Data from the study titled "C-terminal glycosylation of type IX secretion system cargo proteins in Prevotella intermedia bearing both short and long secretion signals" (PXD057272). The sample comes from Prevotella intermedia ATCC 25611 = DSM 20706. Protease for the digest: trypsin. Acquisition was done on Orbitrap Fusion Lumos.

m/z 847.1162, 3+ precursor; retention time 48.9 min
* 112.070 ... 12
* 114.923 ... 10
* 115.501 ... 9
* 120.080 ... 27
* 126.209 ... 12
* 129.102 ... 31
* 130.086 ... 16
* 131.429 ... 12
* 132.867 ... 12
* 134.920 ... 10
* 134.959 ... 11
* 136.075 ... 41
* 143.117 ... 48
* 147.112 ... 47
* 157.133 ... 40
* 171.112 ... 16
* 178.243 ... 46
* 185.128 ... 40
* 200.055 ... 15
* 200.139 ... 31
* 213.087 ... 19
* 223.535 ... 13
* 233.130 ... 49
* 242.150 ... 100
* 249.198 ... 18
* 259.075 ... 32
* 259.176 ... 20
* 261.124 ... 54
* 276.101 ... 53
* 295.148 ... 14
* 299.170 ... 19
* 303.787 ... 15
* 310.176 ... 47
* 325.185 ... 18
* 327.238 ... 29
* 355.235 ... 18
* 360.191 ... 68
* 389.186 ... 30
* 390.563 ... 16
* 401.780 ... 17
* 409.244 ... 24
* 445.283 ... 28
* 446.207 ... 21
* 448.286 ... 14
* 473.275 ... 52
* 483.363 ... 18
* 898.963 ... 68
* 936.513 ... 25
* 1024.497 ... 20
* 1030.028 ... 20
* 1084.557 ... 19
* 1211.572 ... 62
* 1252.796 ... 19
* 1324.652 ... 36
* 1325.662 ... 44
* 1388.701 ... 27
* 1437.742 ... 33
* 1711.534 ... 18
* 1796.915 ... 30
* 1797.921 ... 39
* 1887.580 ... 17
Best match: ALGIQM(ox)IPYVLIC(cam)DGK(cm)GNIVYK 0.70
Observed mass: 2538.327 Da
Identified fragments: 129.10 (y1-H2O), 130.09 (y1-NH3), 136.08 (immonium Y), 147.11 (y1), 157.13 (a2), 185.13 (b2), 242.15 (b3), 299.17 (internal-GIQ), 310.18 (y2), 327.24 (a4), 355.24 (b4), 360.19 (internal-PYV), 389.19 (internal-IQM(ox)), 409.24 (y3), 446.21 (internal-GIQM(ox)), 473.28 (internal-IPYV), 898.96 (y15²⁺), 936.51 (y8), 1211.57 (y10), 1324.65 (y11), 1325.66 (y11 13C), 1437.74 (y12), 1796.92 (y15), 1797.92 (y15 13C)